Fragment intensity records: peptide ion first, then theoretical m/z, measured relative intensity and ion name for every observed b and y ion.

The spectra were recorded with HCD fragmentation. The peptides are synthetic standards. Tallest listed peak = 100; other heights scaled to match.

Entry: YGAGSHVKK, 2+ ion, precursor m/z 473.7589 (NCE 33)
1. 147.1128:24 = y1
2. 221.0921:57 = b2
3. 275.2078:18 = y2
4. 292.1292:6 = b3
5. 299.6872:1 = y5++
6. 328.1979:6 = y6++
7. 349.1506:1 = b4
8. 363.7165:19 = y7++
9. 374.2762:10 = y3
10. 392.2272:36 = y8++
11. 511.3351:8 = y4
12. 573.2416:12 = b6
13. 598.3671:9 = y5
14. 655.3886:34 = y6
15. 672.3100:13 = b7
16. 726.4257:37 = y7
17. 783.4471:100 = y8
18. 800.4050:6 = b8

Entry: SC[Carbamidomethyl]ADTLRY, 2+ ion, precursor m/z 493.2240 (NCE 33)
1. 182.0812:2 = y1
2. 248.0699:29 = b2
3. 319.1071:3 = b3
4. 338.1823:7 = y2
5. 449.7080:5 = y7++
6. 451.2664:8 = y3
7. 552.3140:40 = y4
8. 667.3409:45 = y5
9. 738.3781:100 = y6
10. 898.4088:3 = y7

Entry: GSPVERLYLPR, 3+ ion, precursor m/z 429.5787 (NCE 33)
1. 145.0608:11 = b2
2. 175.1190:11 = y1
3. 272.1717:8 = y2
4. 385.2558:4 = y3
5. 409.2558:11 = y6++
6. 473.7771:45 = y7++
7. 523.3113:100 = y8++
8. 548.3191:5 = y4
9. 571.8376:97 = y9++
10. 661.4032:5 = y5

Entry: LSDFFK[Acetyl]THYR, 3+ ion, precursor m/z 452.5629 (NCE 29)
1. 175.1190:20 = y1
2. 201.1234:23 = b2
3. 288.6481:1 = y4++
4. 316.1503:4 = b3
5. 338.1823:38 = y2
6. 373.7008:23 = y5++
7. 447.2350:64 = y6++
8. 475.2412:37 = y3
9. 520.7692:70 = y7++
10. 576.2889:100 = y4
11. 578.2827:51 = y8++
12. 621.7988:93 = y9++
13. 746.3944:74 = y5
14. 893.4628:50 = y6
15. 1040.5312:9 = y7

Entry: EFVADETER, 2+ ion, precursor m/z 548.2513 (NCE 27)
1. 175.1190:3 = y1
2. 277.1183:29 = b2
3. 304.1616:3 = y2
4. 360.6616:2 = y6++
5. 376.1867:6 = b3
6. 405.2092:10 = y3
7. 410.1958:9 = y7++
8. 483.7300:1 = y8++
9. 534.2518:20 = y4
10. 649.2787:53 = y5
11. 720.3159:100 = y6
12. 819.3843:44 = y7
13. 966.4527:1 = y8

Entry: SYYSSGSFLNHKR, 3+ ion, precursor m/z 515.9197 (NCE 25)
1. 175.1190:2 = y1
2. 251.1026:20 = b2
3. 414.1660:2 = b3
4. 479.7645:5 = y8++
5. 523.2805:14 = y9++
6. 554.3157:2 = y4
7. 566.7965:41 = y10++
8. 648.3282:100 = y11++
9. 667.3998:1 = y5
10. 729.8599:2 = y12++

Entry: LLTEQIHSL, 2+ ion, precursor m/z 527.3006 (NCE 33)
1. 110.0706:16 = imm H
2. 132.1019:3 = y1
3. 219.1339:9 = y2
4. 227.1754:43 = b2
5. 328.2231:5 = b3
6. 356.1928:81 = y3
7. 414.2165:2 = y7++
8. 461.7533:11 = b8++
9. 469.2769:17 = y4
10. 470.7585:1 = y8++
11. 585.3243:2 = b5
12. 597.3355:16 = y5
13. 726.3781:21 = y6
14. 827.4258:100 = y7
15. 922.4993:8 = b8
16. 940.5098:17 = y8

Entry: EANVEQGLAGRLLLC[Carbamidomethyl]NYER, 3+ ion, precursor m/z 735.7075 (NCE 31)
1. 175.1190:8 = y1
2. 201.0870:7 = b2
3. 315.1299:18 = b3
4. 414.1983:5 = b4
5. 467.2249:1 = y3
6. 543.2409:1 = b5
7. 581.2678:3 = y4
8. 618.8295:1 = y9++
9. 647.3403:13 = y10++
10. 682.8588:22 = y11++
11. 739.4008:10 = y12++
12. 741.2985:6 = y5
13. 767.9116:58 = y13++
14. 831.9409:61 = y14++
15. 854.3825:8 = y6
16. 896.4622:100 = y15++
17. 945.9963:22 = y16++
18. 951.4805:4 = b17++
19. 967.4666:3 = y7
20. 1003.0178:20 = y17++
21. 1038.5364:2 = y18++
22. 1080.5507:2 = y8

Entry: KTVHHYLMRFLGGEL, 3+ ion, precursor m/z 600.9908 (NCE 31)
1. 132.1019:70 = y1
2. 302.1717:10 = b5++
3. 375.1874:8 = y4
4. 383.7034:9 = b6++
5. 440.2454:6 = b7++
6. 466.2773:20 = b4
7. 583.8162:6 = b9++
8. 603.3362:10 = b5
9. 657.3504:8 = b10++
10. 668.3475:13 = y11++
11. 713.8925:13 = b11++
12. 736.8770:8 = y12++
13. 742.4032:12 = b12++
14. 770.9139:36 = b13++
15. 786.4112:7 = y13++
16. 835.4352:100 = b14++
17. 836.9351:21 = y14++
18. 922.4815:13 = y8
19. 1035.5656:17 = y9
20. 1198.6289:10 = y10
21. 1335.6877:4 = y11